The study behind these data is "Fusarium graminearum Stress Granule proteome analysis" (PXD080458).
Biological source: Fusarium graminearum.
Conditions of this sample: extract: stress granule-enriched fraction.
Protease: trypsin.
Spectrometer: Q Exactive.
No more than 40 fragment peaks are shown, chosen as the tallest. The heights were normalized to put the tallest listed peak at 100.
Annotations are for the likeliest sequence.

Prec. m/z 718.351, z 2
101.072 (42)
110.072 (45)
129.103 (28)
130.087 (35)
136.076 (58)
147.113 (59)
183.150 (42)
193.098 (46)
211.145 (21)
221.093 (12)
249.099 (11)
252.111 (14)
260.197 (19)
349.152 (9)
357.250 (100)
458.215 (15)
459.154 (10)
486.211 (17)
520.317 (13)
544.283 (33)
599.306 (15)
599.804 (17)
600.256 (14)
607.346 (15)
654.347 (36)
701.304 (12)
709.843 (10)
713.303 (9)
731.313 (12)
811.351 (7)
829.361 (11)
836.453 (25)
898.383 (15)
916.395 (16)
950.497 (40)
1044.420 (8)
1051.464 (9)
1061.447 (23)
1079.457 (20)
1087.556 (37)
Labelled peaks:
  101.072 Q immonium
  110.072 H immonium
  129.103 y1-18
  130.087 y1-17
  136.076 Y immonium
  147.113 y1
  183.150 internal PI-28
  193.098 a2
  211.145 internal PI
  221.093 b2
  252.111 internal HN
  260.197 y2
  349.152 b3
  357.250 y3
  458.215 a4
  486.211 b4
  520.317 y4
  544.283 y9^2
  599.306 y10-18^2
  599.804 y10-18^2 isotope
  600.256 b5
  607.346 y5
  701.304 b6
  709.843 precursor-17^2
  811.351 b7-18
  829.361 b7
  836.453 y7
  898.383 b8-18
  916.395 b8
  950.497 y8
  1051.464 a9
  1061.447 b9-18
  1079.457 b9
  1087.556 y9
Top candidate: GYQHNTQSYPIK
How sure: almost certain, 99%
Runners-up: nothing close
Mods: none
Chemical formula: C64H94N18O20
Theoretical neutral mass: 1434.6892 Da
Explained intensity: 91%
Bond coverage: 10 of 11
Protein match: Uncharacterized protein (FUG_LOCUS35006, A0A2H3FJ89)
Protein positions: 325-336
Neutral mass: 1434.687 Da
Order not shown by the fragments: G1-Y2